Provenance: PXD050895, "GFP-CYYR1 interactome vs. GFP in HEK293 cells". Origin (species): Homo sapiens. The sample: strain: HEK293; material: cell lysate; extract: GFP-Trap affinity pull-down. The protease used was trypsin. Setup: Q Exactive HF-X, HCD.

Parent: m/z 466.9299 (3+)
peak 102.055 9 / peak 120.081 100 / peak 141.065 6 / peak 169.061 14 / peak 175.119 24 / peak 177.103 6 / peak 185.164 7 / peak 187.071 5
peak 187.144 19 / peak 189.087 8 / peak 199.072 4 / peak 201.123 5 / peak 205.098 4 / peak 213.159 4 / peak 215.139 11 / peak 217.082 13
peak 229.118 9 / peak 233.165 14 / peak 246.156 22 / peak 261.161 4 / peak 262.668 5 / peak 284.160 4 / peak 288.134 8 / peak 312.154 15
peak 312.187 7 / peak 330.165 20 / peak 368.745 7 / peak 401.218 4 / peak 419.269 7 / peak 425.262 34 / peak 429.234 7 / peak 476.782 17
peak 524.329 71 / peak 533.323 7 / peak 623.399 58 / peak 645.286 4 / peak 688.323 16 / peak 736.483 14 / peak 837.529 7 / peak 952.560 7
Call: EGFLDTLVVLHR
Certainty: 99%
Elemental formula: C64H103N17O18; Calculated monoisotopic mass: 1397.7667 Da; Matched intensity: 89%; Bonds covered: 9 of 11; Order taken from the database: E1-G2, L10-H11
Peak identities: a(1) 102.055, imm F 120.081, b(2)-H2O 169.061, y(1) 175.119, GF-CO internal 177.103, LV-CO internal 185.164, b(2) 187.071, TL-CO internal 187.144, DT-CO internal 189.087, DT-H2O internal 199.072, LD-CO internal 201.123, GF internal 205.098, LV internal 213.159, TL internal 215.139, DT internal 217.082, LD internal 229.118, FL-CO internal 233.165, FL internal 261.161, y(4)(2+) 262.668, LDT-H2O internal 312.154, LDT internal 330.165, y(6)(2+) 368.745, y(7)(2+) 419.269, y(3) 425.262, DTLV internal 429.234, y(8)(2+) 476.782, y(4) 524.329, y(9)(2+) 533.323, y(5) 623.399, b(6)-H2O 645.286, y(6) 736.483, y(7) 837.529, y(8) 952.560